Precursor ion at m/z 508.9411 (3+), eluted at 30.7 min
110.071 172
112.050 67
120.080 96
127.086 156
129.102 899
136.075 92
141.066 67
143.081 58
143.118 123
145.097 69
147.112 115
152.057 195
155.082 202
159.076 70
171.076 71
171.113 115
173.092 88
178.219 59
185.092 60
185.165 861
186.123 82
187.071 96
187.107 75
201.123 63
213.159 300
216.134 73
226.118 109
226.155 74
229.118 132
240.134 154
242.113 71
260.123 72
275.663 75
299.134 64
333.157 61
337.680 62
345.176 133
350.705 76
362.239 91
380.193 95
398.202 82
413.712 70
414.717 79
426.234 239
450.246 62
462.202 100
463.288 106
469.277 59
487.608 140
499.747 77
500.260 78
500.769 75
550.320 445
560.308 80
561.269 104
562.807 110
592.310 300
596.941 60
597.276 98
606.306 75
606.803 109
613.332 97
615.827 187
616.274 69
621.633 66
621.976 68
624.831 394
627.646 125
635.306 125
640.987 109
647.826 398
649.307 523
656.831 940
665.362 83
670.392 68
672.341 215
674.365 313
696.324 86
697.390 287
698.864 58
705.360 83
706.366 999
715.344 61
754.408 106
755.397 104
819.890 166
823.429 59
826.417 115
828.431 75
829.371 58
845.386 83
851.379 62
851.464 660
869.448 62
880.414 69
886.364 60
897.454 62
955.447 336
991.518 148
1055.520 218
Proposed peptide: IVEKGM[Oxidation]PGFSTSKK
How sure: near certain
Competing matches: none close
Modifications: oxidation on M6 | Intensity explained: 59% | Bonds covered: 12 of 13 | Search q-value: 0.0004 | Order not shown by the fragments: S12-K13
Peak annotations:
706.366 → y13²⁺
656.831 → y12²⁺
129.102 → y1-H2O
185.165 → a2
851.464 → y8
550.320 → y5
647.826 → y12-H2O²⁺
624.831 → y12-CH4SO²⁺
674.365 → y13-CH4SO²⁺
213.159 → b2
592.310 → y11²⁺
697.390 → y6
426.234 → y8²⁺
1055.520 → y10
155.082 → internal-PG
127.086 → internal-PG-CO
991.518 → y10-CH4SO
487.608 → precursor-CH4SO³⁺
229.118 → internal-VE
147.112 → y1
463.288 → y4
754.408 → y7
462.202 → internal-EKGM[Oxidation]
120.080 → immonium F
362.239 → y3
186.123 → internal-KG
560.308 → y11-CH4SO²⁺
414.717 → b8²⁺
499.747 → y9²⁺
275.663 → y5²⁺
828.431 → b8
216.134 → internal-SK
201.123 → internal-VE-CO
337.680 → b6²⁺
333.157 → internal-KGM[Oxidation]

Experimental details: The sample analysed here came from Homo sapiens. Sample details: extract: HLA-I bound peptides (immunoprecipitation). Sample preparation did not include digestion with a protease. Spectra from Orbitrap Fusion Lumos, fragmentation method HCD.